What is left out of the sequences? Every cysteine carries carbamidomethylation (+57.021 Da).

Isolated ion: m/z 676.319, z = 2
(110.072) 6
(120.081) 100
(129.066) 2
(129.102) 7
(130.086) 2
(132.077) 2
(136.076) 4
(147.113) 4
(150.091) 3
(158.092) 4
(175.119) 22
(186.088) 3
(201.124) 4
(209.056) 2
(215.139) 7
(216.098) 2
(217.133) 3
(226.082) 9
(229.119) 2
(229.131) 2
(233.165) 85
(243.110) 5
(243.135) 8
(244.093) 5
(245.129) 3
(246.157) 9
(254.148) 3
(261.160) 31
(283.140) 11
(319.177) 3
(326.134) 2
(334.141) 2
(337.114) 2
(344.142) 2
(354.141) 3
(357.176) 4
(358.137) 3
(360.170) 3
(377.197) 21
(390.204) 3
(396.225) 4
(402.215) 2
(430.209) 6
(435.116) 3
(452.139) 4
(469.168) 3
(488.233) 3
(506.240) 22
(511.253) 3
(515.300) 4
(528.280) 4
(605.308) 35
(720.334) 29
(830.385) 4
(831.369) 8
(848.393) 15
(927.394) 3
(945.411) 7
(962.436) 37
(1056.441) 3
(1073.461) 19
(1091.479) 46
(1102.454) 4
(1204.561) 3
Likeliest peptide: FLENQDVEMAR (0.99)
Mods: none | Elemental formula: C57H90N16O20S | Calculated monoisotopic mass: 1350.6238 Da | Backbone bonds with an ion: 10 of 10 | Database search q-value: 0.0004 | Precursor neutral mass: 1350.623 Da
What each peak is: {"y(1)": 175.119, "y(2)": 246.157, "y(3)": 377.197, "y(4)": 506.240, "y(5)": 605.308, "y(6)": 720.334, "y(7)": 848.393, "y(8)": 962.436, "y(9)": 1091.479, "y(10)": 1204.561, "b(2)": 261.160, "b(3)": 390.204, "y(1)-NH3": 158.092, "y(2)-NH3": 229.131, "y(3)-NH3": 360.170, "y(4)-H2O": 488.233, "y(7)-H2O": 830.385, "y(7)-NH3": 831.369, "y(8)-NH3": 945.411, "y(9)-H2O": 1073.461, "a(2)": 233.165, "int. VE-CO": 201.124, "int. LE-CO": 215.139, "int. EN-CO": 216.098, "int. EN-H2O": 226.082, "int. VE": 229.119, "int. NQ": 243.110, "int. LE": 243.135, "int. EN": 244.093, "int. DVE-H2O": 326.134, "int. DVE": 344.142, "int. LEN": 357.176, "int. NQD": 358.137, "Imm-F": 120.081}

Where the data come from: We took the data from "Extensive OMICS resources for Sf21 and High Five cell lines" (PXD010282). Species listed for the study: Spodoptera frugiperda and Trichoplusia ni. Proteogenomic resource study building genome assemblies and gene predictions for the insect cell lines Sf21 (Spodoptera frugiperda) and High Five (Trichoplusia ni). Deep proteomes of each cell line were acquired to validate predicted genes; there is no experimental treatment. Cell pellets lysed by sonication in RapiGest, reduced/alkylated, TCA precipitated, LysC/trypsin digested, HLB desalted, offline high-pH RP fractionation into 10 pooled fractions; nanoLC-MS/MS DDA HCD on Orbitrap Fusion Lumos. Conditions of this sample: strain: Sf21; material: cells; extract: tryptic peptides, high pH reversed-phase prefractionated; method: MaxQuant Andromeda peak list, HCD FTMS. Cleaved with trypsin. Processing: isotope clusters collapsed and converted to charge 1; other peaks left as measured.